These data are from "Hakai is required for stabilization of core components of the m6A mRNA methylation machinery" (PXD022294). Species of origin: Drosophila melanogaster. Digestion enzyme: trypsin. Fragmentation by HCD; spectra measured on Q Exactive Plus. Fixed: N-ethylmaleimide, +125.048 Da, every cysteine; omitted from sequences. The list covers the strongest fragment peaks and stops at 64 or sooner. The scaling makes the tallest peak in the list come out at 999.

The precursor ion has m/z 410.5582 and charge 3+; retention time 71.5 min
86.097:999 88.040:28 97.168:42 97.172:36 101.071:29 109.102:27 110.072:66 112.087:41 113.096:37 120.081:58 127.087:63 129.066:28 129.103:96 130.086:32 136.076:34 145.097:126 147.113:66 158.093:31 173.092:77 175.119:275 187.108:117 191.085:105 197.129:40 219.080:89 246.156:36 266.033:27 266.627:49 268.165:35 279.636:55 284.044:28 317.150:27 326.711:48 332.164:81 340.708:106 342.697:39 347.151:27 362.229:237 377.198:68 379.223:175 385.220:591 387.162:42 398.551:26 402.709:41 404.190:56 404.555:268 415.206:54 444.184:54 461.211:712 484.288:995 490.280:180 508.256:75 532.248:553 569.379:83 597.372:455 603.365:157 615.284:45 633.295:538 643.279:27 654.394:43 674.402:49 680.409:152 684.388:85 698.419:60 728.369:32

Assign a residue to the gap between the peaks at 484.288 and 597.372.
The interval measures 113.084 and matches leucine or isoleucine (L/I), residue mass 113.084.

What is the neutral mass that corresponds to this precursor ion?
(m/z − 1.00728) × 3 = 1228.653 Da.

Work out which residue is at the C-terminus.
It is arginine (R).

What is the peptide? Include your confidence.
RIDVLTAGNDR
Match probability: 99%

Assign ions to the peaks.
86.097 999 immonium L/I
88.040 28 immonium D
97.168 42 unassigned
97.172 36 unassigned
101.071 29 internal-AG-CO
109.102 27 unassigned
110.072 66 unassigned
112.087 41 immonium R-NH3
113.096 37 unassigned
120.081 58 unassigned
127.087 63 b2-NH3++
129.066 28 internal-AG
129.103 96 unassigned
130.086 32 unassigned
136.076 34 unassigned
145.097 126 internal-TA-CO
147.113 66 unassigned
158.093 31 y1-NH3
173.092 77 internal-TA
175.119 275 y1
187.108 117 unassigned
191.085 105 unassigned
197.129 40 unassigned
219.080 89 unassigned
246.156 36 unassigned
266.033 27 unassigned
266.627 49 y5++
268.165 35 unassigned
279.636 55 unassigned
284.044 28 unassigned
317.150 27 y6++
326.711 48 unassigned
332.164 81 unassigned
340.708 106 b6-H2O++
342.697 39 unassigned
347.151 27 unassigned
362.229 237 unassigned
377.198 68 unassigned
379.223 175 unassigned
385.220 591 b3
387.162 42 y3-NH3
398.551 26 unassigned
402.709 41 unassigned
404.190 56 y3
404.555 268 prec-H2O+++
415.206 54 unassigned
444.184 54 y4-NH3
461.211 712 y4
484.288 995 b4
490.280 180 unassigned
508.256 75 unassigned
532.248 553 y5
569.379 83 a5
597.372 455 b5
603.365 157 unassigned
615.284 45 y6-H2O
633.295 538 y6
643.279 27 unassigned
654.394 43 unassigned
674.402 49 unassigned
680.409 152 b6-H2O
684.388 85 unassigned
698.419 60 b6
728.369 32 y7-H2O
Another precursor seems to contribute: M(ox)AILMAR, charge 2, m/z 411.22; its peaks: b2 219.080, y2 246.156, b3 332.164, y3 377.198, y4 490.280, y5 603.365, y6 674.402